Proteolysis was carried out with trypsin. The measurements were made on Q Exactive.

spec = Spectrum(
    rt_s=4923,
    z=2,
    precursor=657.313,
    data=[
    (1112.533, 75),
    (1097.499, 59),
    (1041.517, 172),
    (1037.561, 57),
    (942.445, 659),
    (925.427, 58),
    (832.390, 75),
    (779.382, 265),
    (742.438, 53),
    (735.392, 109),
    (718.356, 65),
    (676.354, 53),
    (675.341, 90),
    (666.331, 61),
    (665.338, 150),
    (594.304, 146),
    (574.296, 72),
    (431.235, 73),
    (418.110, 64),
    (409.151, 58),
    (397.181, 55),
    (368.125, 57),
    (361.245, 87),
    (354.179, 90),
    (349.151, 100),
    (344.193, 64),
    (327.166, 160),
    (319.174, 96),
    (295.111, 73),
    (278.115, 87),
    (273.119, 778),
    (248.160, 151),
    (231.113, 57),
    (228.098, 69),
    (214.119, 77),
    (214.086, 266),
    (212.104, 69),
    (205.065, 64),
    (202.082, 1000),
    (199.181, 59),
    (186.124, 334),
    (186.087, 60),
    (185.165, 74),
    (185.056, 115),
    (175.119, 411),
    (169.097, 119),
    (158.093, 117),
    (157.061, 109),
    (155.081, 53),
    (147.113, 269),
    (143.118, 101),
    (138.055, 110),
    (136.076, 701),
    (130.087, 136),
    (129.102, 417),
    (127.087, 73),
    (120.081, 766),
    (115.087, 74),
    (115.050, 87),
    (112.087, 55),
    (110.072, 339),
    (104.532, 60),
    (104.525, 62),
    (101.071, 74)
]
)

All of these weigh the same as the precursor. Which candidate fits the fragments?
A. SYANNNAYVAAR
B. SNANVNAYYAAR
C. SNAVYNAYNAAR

SNAVYNAYNAAR, option C. A count of matched b and y ions gives 1 for A, 5 for B and 9 for C.

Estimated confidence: secure
Interpreted peaks: 175.12 y1, 431.24 y4, 594.30 y5, 665.34 y6, 779.38 y7, 942.45 y8, 1041.52 y9, 202.08 b2, 273.12 b3, 158.09 y1-NH3, 925.43 y8-NH3, 185.06 b2-NH3, 354.18 b4-H2O, 186.09 internal-NA, 278.12 internal-YN, 349.15 internal-YNA, 112.09 immonium R-NH3, 136.08 immonium Y